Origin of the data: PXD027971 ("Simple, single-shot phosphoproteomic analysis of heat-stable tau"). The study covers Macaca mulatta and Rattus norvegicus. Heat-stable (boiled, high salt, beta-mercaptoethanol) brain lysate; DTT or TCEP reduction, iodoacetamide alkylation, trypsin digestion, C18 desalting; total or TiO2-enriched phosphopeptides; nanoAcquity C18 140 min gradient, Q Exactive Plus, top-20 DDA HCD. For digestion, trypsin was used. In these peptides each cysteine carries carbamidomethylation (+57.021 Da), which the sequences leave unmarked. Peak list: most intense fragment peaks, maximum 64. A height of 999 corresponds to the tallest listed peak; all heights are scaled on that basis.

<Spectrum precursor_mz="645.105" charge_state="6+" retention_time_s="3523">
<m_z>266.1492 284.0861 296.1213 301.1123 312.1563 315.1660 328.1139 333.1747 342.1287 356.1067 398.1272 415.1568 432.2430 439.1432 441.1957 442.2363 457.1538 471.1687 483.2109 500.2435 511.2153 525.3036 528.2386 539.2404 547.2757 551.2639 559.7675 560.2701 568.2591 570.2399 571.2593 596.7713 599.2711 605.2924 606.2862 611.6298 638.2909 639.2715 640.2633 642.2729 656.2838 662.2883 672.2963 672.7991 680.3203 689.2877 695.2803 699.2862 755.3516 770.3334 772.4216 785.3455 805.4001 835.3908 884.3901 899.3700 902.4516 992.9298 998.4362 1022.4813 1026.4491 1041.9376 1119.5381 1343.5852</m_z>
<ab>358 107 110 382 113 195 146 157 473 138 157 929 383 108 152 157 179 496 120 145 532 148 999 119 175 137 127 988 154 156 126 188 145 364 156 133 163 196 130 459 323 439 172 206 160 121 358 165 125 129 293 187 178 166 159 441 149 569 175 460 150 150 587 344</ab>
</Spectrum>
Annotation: 284.0861 (b3-NH3+), 301.1123 (b3+), 312.1563 (internal PDV), 315.1660 (y3-H2O+), 328.1139 (internal PDD), 333.1747 (y3+), 342.1287 (internal PED), 398.1272 (b4-NH3+), 415.1568 (b4+), 432.2430 (y4+), 441.1957 (internal VEPD), 442.2363 (y8-H2O++), 457.1538 (internal EPDD), 471.1687 (internal PEDE), 500.2435 (a5+), 511.2153 (b5-NH3+), 528.2386 (b5+), 547.2757 (y5+), 570.2399 (internal PEDEV), 639.2715 (b6-H2O+), 640.2633 (b6-NH3+), 642.2729 (precursor-NH3^6), 656.2838 (b12++), 672.2963 (y12-H3PO4++), 672.7991 (y12-H3PO4++ M+1), 699.2862 (internal PEDEVE), 772.4216 (y7+), 785.3455 (y13++), 992.9298 (y18-H3PO4++), 998.4362 (b18++), 1041.9376 (y18++), 1343.5852 (y12-H3PO4+)
Possible peptides:
#1 NEGNLENEGKPEDEVEPDDEGKS(ph)DEEEKPDVEGK (confidence 0.90)
Elemental formula: C153H238N41O74P
Matched intensity: 56%
Cleavages seen: 11 of 33
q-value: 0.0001
Observed mass: 3864.586 Da